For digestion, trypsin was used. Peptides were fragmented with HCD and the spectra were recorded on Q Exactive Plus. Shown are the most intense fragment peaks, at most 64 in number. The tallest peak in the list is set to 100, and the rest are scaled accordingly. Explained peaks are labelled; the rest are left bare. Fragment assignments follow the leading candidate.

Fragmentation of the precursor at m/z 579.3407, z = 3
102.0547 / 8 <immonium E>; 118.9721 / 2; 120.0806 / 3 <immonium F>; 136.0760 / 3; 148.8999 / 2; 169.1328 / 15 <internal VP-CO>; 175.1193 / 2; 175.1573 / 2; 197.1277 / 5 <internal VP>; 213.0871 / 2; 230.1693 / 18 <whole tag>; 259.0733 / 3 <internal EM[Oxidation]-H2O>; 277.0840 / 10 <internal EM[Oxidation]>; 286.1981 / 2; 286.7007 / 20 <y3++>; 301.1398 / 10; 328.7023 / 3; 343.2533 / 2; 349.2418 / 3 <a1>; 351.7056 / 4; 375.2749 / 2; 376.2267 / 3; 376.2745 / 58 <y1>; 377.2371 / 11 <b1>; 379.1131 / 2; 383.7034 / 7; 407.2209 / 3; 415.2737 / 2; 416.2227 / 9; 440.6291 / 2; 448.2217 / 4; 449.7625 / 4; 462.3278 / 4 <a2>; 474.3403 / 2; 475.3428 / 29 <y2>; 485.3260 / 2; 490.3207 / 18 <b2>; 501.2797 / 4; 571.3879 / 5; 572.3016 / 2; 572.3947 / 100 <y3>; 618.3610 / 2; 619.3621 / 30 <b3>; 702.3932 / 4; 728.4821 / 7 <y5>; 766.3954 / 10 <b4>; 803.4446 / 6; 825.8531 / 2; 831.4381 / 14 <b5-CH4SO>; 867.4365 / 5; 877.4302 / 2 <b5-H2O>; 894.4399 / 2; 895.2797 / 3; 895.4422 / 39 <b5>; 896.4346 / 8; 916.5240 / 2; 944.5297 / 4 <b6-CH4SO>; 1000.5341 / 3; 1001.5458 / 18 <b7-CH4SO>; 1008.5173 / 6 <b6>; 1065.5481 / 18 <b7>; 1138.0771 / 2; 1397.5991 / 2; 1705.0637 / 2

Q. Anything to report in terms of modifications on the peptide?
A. Yes, it carries a TMT 6/10/11-plex tag on the N-terminus, oxidation on M4 and a TMT 6/10/11-plex tag on K11.

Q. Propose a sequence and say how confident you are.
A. [TMT6plex]-FIEM[Oxidation]ELGVPVK[TMT6plex]
How sure: 99%

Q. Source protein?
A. Adenylosuccinate synthetase isozyme 2 (ADSS2, Q5ZJL5), residues 426 to 436.

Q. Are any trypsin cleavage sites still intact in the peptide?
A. Zero.

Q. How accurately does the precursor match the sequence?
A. The theoretical m/z is 579.3405, which gives an error of +0.4 ppm.

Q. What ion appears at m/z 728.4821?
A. That peak, m/z 728.4821, is y5: the last 5 residues (GVPVK), charge 1+.